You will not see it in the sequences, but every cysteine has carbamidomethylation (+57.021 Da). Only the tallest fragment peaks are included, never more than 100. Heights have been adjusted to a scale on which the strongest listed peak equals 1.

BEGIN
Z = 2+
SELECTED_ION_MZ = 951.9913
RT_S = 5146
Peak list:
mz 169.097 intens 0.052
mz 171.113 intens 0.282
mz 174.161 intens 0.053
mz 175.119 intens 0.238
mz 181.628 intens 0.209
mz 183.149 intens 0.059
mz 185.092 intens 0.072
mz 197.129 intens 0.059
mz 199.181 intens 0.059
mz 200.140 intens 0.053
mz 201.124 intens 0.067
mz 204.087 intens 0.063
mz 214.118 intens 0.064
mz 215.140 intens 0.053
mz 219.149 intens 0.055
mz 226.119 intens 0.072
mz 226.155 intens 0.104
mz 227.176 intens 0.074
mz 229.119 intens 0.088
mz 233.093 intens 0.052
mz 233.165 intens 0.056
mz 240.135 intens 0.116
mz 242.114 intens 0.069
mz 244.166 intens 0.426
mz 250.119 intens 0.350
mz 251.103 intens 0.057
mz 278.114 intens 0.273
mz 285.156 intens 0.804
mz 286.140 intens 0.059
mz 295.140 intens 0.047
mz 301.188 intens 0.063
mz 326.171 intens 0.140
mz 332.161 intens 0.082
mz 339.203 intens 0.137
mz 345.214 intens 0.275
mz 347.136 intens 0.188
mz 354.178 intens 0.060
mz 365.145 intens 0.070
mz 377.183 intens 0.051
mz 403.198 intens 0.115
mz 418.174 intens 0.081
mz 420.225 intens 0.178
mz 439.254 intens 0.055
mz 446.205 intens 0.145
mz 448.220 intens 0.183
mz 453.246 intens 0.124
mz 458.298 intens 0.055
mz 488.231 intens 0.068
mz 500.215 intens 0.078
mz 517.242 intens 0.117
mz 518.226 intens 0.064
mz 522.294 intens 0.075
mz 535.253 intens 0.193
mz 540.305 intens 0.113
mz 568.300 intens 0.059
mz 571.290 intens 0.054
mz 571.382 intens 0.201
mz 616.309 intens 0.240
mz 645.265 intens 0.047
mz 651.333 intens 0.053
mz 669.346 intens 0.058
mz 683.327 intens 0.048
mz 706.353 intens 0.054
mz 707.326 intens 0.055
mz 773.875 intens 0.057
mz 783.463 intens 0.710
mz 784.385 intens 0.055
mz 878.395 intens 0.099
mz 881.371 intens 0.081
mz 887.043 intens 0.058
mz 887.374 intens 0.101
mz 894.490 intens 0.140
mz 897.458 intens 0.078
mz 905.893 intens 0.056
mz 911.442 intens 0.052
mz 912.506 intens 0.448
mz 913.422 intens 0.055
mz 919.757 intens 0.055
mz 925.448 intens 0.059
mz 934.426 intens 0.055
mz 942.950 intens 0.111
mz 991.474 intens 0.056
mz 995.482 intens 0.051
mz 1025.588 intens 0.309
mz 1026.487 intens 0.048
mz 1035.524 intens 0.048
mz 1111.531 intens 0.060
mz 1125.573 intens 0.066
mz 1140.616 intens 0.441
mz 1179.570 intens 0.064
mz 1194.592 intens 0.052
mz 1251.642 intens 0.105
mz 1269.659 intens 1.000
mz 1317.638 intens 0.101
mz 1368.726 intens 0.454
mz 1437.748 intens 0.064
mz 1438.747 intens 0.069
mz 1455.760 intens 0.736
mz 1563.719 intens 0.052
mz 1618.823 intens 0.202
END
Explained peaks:
m/z 244.166: y2
m/z 345.214: y3
m/z 458.298: y4
m/z 571.382: y5
m/z 783.463: y7
m/z 912.506: y8
m/z 1025.588: y9
m/z 1140.616: y10
m/z 1269.659: y11
m/z 1368.726: y12
m/z 1455.760: y13
m/z 1618.823: y14
m/z 171.113: b2
m/z 285.156: b3
m/z 448.220: b4
m/z 535.253: b5
m/z 878.395: b8
m/z 991.474: b9
m/z 226.155: y2-H2O
m/z 894.490: y8-H2O
m/z 1251.642: y11-H2O
m/z 1437.748: y13-H2O
m/z 517.242: b5-H2O
m/z 518.226: b5-NH3
m/z 616.309: b6-H2O
m/z 420.225: a4
m/z 197.129: int(LT-H2O)
m/z 199.181: int(LL-CO)
m/z 201.124: int(VE-CO)
m/z 214.118: int(VN)
m/z 215.140: int(LT)
m/z 227.176: int(LL)
m/z 229.119: int(VE)
m/z 233.093: int(YS-H2O)
m/z 250.119: int(NY-CO)
m/z 251.103: int(YS)
m/z 278.114: int(NY)
m/z 326.171: int(PDL)
m/z 347.136: int(NYS-H2O)
m/z 365.145: int(NYS)
m/z 377.183: int(VNY)
m/z 439.254: int(PDLL)
m/z 540.305: int(PDLLT)
m/z 1438.747: y13-H2O iso1
Likeliest peptide: AVNYSVEDIEPDLLTPK
Probability: 0.99
Explained intensity: 70% | Bonds covered: 13 of 16 | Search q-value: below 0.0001 | Species: Cricetulus griseus | Neutral mass: 1901.968 Da

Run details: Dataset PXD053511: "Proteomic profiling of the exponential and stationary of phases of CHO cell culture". The sample material stems from Cricetulus griseus. Peptides were produced with trypsin as the protease. The fragmentation method was HCD, and the measurements were made on Orbitrap Eclipse.